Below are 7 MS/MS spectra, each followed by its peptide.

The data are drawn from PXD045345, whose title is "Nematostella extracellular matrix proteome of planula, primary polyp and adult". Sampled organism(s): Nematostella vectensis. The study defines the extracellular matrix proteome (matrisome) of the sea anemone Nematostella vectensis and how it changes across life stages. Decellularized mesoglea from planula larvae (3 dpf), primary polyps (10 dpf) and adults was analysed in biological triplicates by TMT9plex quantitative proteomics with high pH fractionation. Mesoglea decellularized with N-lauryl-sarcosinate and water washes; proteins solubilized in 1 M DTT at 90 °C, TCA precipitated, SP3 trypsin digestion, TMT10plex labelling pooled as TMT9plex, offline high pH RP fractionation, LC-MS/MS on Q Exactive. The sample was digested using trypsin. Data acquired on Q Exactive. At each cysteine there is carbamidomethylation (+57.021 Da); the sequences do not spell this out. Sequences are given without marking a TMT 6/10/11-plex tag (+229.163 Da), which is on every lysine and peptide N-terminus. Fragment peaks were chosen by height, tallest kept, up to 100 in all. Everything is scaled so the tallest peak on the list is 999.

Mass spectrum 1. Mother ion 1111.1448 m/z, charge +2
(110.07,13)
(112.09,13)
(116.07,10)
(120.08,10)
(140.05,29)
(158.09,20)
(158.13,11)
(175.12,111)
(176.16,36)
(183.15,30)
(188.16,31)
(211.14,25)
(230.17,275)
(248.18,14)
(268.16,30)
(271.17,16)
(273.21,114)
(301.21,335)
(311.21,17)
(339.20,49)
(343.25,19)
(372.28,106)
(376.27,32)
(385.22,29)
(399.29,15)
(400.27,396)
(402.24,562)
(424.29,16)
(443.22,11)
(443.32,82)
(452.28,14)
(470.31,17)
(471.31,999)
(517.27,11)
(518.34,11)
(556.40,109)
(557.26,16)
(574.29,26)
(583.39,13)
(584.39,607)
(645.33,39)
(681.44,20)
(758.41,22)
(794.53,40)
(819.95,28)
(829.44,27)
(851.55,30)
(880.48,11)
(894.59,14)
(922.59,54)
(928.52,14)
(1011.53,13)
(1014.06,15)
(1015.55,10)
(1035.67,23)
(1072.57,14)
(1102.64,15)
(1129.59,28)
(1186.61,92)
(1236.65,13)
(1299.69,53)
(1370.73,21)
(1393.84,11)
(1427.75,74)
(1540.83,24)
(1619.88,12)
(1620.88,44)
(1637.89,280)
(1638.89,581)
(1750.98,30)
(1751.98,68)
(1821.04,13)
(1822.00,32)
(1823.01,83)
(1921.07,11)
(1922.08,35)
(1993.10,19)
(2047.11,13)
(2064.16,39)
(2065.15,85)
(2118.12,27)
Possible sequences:
1. AVALPLGALGGGSVALAGDGGLR - 0.99
Bonds covered: 20 of 22
Protein's organism: Nematostella vectensis
Identified fragments: 175.12 y1; 402.24 y4; 517.27 y5; 574.29 y6; 645.33 y7; 758.41 y8; 829.44 y9; 928.52 y10; 1015.55 y11; 1072.57 y12; 1129.59 y13; 1186.61 y14; 1299.69 y15; 1370.73 y16; 1427.75 y17; 1540.83 y18; 1637.89 y19; 1750.98 y20; 1822.00 y21; 1921.07 y22; 301.21 b1; 400.27 b2; 471.31 b3; 584.39 b4; 681.44 b5; 794.53 b6; 851.55 b7; 922.59 b8; 1035.67 b9; 158.09 y1-NH3; 271.17 y2-NH3; 385.22 y4-NH3; 557.26 y6-NH3; 1619.88 y19-H2O; 1620.88 y19-NH3; 273.21 a1; 372.28 a2; 443.32 a3; 556.40 a4; 894.59 a8; 183.15 internal LP-CO; 211.14 internal LP; 268.16 internal PLG; 339.20 internal PLGA; 452.28 internal PLGAL; 112.09 R-NH3 immonium; 230.17 intact tag

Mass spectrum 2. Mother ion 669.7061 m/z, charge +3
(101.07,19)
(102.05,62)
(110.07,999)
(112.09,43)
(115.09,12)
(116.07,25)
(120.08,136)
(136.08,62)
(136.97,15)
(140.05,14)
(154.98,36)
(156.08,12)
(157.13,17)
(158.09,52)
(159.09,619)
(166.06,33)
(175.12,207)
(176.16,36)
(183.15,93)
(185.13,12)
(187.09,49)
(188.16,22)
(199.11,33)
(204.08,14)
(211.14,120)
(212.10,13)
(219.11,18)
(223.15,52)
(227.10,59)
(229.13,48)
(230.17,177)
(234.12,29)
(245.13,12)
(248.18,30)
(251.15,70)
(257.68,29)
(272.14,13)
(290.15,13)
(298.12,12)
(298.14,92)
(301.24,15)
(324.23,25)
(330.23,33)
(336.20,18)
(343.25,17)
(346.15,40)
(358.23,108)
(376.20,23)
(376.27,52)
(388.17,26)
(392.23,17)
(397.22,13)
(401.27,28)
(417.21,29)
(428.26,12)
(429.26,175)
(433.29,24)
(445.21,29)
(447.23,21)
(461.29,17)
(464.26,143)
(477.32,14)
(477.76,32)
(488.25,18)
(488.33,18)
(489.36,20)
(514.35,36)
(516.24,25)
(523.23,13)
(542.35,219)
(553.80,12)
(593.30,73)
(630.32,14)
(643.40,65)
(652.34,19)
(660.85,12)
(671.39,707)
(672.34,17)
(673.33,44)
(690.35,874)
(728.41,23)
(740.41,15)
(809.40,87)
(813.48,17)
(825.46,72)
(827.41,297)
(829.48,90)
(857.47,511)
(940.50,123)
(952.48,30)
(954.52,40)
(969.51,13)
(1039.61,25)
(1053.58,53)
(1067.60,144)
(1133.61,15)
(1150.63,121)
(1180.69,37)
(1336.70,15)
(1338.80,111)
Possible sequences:
1. QAIEWPLLHPEAFAR - 0.99
Bonds covered: 12 of 14
Protein's organism: Nematostella vectensis
Identified fragments: 175.12 y1; 464.26 y4; 593.30 y5; 690.35 y6; 827.41 y7; 940.50 y8; 1053.58 y9; 1150.63 y10; 1336.70 y11; 358.23 b1; 429.26 b2; 542.35 b3; 671.39 b4; 857.47 b5; 954.52 b6; 1067.60 b7; 1180.69 b8; 158.09 y1-NH3; 229.13 y2-NH3; 376.20 y3-NH3; 447.23 y4-NH3; 672.34 y6-H2O; 673.33 y6-NH3; 809.40 y7-H2O; 1133.61 y10-NH3; 330.23 a1; 401.27 a2; 514.35 a3; 643.40 a4; 829.48 a5; 1039.61 a7; 157.13 internal AI-CO; 183.15 internal PL-CO; 185.13 internal AI; 199.11 internal PE-CO; 211.14 internal PL; 219.11 internal AF; 223.15 internal LH-CO; 227.10 internal PE; 251.15 internal LH; 290.15 internal AFA; 298.14 internal PEA; 324.23 internal PLL; 397.22 internal WPL; 445.21 internal PEAF; 461.29 internal PLLH; 516.24 internal PEAFA; 101.07 Q immonium; 102.05 E immonium; 110.07 H immonium; 112.09 R-NH3 immonium; 120.08 F immonium; 159.09 W immonium; 230.17 intact tag

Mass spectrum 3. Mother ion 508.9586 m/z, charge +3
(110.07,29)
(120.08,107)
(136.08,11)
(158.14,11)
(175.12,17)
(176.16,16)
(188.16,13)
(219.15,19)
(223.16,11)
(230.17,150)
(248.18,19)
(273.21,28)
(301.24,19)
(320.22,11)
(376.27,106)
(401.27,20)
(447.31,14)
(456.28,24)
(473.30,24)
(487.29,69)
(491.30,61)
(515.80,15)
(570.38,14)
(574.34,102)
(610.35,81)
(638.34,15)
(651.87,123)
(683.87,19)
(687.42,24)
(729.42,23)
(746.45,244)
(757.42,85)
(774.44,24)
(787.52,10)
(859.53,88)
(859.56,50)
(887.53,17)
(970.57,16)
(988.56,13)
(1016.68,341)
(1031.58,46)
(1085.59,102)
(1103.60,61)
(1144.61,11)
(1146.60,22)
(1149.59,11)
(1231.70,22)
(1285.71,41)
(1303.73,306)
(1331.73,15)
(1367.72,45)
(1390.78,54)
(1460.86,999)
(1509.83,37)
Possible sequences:
1. SRPGFLM(ox)DK - 0.90
Bonds covered: 5 of 8
Protein's organism: Nematostella vectensis
Identified fragments: 376.27 y1; 491.30 y2; 638.34 y3; 473.30 b2; 774.44 b5; 887.53 b6; 1149.59 b8; 574.34 y3-CH4SO; 687.42 y4-CH4SO; 988.56 y7-CH4SO; 456.28 b2-NH3; 610.35 b4-NH3; 757.42 b5-NH3; 970.57 b7-CH4SO; 1085.59 b8-CH4SO; 746.45 a5; 859.53 a6; 120.08 F immonium; 230.17 intact tag

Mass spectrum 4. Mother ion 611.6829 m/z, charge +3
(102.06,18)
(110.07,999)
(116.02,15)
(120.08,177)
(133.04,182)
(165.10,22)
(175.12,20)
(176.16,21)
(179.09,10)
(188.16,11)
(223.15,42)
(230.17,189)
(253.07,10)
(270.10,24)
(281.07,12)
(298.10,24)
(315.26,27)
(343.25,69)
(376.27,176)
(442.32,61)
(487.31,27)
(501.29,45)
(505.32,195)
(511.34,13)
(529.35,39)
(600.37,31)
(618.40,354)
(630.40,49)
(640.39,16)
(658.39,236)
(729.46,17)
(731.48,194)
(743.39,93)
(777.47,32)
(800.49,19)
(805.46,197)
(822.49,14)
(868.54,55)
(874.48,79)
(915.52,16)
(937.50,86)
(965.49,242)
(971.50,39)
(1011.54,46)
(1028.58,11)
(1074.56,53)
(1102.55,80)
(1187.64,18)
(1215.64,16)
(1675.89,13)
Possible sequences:
1. IVSEFCHLLEK - 0.99
Bonds covered: 10 of 10
Protein's organism: Nematostella vectensis
Identified fragments: 376.27 y1; 505.32 y2; 618.40 y3; 731.48 y4; 868.54 y5; 1028.58 y6; 343.25 b1; 442.32 b2; 529.35 b3; 658.39 b4; 805.46 b5; 965.49 b6; 1102.55 b7; 1215.64 b8; 487.31 y2-H2O; 1011.54 y6-NH3; 511.34 b3-H2O; 640.39 b4-H2O; 315.26 a1; 630.40 a4; 777.47 a5; 937.50 a6; 1074.56 a7; 1187.64 a8; 270.10 internal CH-CO; 298.10 internal CH; 102.06 E immonium; 110.07 H immonium; 120.08 F immonium; 133.04 C(cam) immonium; 230.17 intact tag

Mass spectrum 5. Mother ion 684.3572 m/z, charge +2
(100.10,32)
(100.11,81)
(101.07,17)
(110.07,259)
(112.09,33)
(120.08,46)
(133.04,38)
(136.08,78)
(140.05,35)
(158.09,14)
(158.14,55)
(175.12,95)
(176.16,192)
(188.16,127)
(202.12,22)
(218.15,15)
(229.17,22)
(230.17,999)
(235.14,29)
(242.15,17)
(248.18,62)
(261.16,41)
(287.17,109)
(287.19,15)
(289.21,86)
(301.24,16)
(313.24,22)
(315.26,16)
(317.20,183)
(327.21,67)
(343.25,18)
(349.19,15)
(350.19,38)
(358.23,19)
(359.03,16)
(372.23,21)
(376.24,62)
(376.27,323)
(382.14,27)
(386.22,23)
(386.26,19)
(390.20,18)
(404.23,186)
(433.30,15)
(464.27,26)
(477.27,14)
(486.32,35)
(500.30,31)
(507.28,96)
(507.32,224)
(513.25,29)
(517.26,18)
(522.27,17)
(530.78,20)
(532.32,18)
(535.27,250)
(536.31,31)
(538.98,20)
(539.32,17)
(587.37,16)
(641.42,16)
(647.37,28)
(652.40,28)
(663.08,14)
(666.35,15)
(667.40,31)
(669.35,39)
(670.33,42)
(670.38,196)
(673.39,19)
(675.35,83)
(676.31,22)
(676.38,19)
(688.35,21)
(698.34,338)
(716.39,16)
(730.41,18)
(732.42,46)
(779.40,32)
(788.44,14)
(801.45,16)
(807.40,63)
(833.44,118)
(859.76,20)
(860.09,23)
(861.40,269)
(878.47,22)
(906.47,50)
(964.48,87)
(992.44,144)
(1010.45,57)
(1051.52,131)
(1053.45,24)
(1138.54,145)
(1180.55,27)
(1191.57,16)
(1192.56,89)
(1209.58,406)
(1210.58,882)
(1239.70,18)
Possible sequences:
1. SSMYYMK - 0.99
Bonds covered: 6 of 6
Protein's organism: Nematostella vectensis
Identified fragments: 376.27 y1; 507.32 y2; 833.44 y4; 964.48 y5; 1051.52 y6; 317.20 b1; 404.23 b2; 535.27 b3; 698.34 b4; 861.40 b5; 992.44 b6; 386.22 b2-H2O; 517.26 b3-H2O; 289.21 a1; 376.24 a2; 507.28 a3; 675.35 p-H2O 2+; 382.14 internal SMY; 136.08 Y immonium; 230.17 intact tag

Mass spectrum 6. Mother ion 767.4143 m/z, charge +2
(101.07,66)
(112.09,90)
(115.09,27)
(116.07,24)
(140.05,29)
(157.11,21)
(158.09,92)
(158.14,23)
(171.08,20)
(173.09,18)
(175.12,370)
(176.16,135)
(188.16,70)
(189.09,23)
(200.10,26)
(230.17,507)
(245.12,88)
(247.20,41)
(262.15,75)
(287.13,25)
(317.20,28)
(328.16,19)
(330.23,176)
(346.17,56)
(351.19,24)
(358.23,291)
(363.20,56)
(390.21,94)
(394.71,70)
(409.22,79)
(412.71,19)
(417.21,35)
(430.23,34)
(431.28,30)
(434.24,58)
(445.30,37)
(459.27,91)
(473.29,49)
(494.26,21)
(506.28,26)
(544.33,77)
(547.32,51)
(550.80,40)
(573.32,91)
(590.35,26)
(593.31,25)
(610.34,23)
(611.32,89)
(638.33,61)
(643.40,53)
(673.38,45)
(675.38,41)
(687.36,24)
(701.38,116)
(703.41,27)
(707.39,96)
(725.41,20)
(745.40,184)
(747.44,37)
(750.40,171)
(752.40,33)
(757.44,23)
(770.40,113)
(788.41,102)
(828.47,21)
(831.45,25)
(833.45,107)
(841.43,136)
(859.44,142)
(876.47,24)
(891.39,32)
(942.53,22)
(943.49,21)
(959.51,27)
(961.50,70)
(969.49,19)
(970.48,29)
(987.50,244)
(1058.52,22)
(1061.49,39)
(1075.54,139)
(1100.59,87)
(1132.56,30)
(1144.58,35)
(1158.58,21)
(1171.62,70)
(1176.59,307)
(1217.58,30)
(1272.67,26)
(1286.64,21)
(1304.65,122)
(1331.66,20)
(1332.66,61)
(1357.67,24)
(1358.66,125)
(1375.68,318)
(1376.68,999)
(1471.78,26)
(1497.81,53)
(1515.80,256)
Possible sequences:
1. QTNQSAQLATSR - 0.99
Bonds covered: 11 of 11
Protein's organism: Nematostella vectensis
Identified fragments: 175.12 y1; 262.15 y2; 363.20 y3; 434.24 y4; 547.32 y5; 675.38 y6; 833.45 y8; 961.50 y9; 1075.54 y10; 1176.59 y11; 358.23 b1; 459.27 b2; 573.32 b3; 701.38 b4; 788.41 b5; 859.44 b6; 987.50 b7; 1100.59 b8; 1171.62 b9; 1272.67 b10; 157.11 y1-H2O; 158.09 y1-NH3; 245.12 y2-NH3; 346.17 y3-NH3; 417.21 y4-NH3; 943.49 y9-H2O; 1058.52 y10-NH3; 1158.58 y11-H2O; 770.40 b5-H2O; 841.43 b6-H2O; 969.49 b7-H2O; 970.48 b7-NH3; 330.23 a1; 431.28 a2; 673.38 a4; 831.45 a6; 959.51 a7; 171.08 internal TS-H2O; 173.09 internal AT; 189.09 internal TS; 200.10 internal AQ; 287.13 internal QSA; 101.07 Q immonium; 112.09 R-NH3 immonium; 230.17 intact tag

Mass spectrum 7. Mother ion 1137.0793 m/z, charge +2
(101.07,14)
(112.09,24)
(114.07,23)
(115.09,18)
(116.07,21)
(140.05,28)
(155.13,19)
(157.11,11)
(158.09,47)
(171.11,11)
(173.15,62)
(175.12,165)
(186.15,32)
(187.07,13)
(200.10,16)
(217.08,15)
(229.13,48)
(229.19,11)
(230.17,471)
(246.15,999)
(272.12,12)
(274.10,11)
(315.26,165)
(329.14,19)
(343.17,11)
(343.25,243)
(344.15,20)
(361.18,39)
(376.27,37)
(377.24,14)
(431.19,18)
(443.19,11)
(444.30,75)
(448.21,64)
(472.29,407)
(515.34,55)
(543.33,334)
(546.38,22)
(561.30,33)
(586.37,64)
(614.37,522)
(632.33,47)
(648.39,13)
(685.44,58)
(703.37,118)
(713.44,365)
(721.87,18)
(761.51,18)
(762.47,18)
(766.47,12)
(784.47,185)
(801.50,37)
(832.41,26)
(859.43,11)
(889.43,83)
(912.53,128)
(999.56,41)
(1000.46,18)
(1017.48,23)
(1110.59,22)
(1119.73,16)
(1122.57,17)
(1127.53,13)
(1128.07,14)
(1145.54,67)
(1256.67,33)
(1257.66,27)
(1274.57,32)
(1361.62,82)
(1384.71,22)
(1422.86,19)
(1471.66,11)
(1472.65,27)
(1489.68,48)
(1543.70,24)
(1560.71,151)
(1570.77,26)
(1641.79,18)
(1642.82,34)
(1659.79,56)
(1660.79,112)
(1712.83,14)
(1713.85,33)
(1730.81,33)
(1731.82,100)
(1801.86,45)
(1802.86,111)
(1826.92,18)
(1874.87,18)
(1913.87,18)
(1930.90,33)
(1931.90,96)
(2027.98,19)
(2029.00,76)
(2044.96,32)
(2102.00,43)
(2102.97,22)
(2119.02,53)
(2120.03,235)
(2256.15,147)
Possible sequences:
1. LEAAVAQSEQQGEAALSDAR - 0.99
Bonds covered: 19 of 19
Identified fragments: 175.12 y1; 246.15 y2; 361.18 y3; 448.21 y4; 561.30 y5; 632.33 y6; 703.37 y7; 832.41 y8; 889.43 y9; 1017.48 y10; 1145.54 y11; 1361.62 y13; 1489.68 y14; 1560.71 y15; 1659.79 y16; 1730.81 y17; 1801.86 y18; 1930.90 y19; 343.25 b1; 472.29 b2; 543.33 b3; 614.37 b4; 713.44 b5; 784.47 b6; 912.53 b7; 999.56 b8; 1384.71 b11; 1570.77 b13; 157.11 y1-H2O; 158.09 y1-NH3; 229.13 y2-NH3; 343.17 y3-H2O; 344.15 y3-NH3; 431.19 y4-NH3; 1000.46 y10-NH3; 1127.53 y11-H2O; 1471.66 y14-H2O; 1472.65 y14-NH3; 1543.70 y15-NH3; 1913.87 y19-NH3; 1110.59 b9-H2O; 315.26 a1; 444.30 a2; 515.34 a3; 586.37 a4; 685.44 a5; 1128.07 p-H2O 2+; 171.11 internal AV; 187.07 internal GE; 200.10 internal AQ; 217.08 internal SE; 272.12 internal EAA; 274.10 internal SDA; 329.14 internal GEAA; 443.19 internal EQQG; 101.07 Q immonium; 112.09 R-NH3 immonium; 230.17 intact tag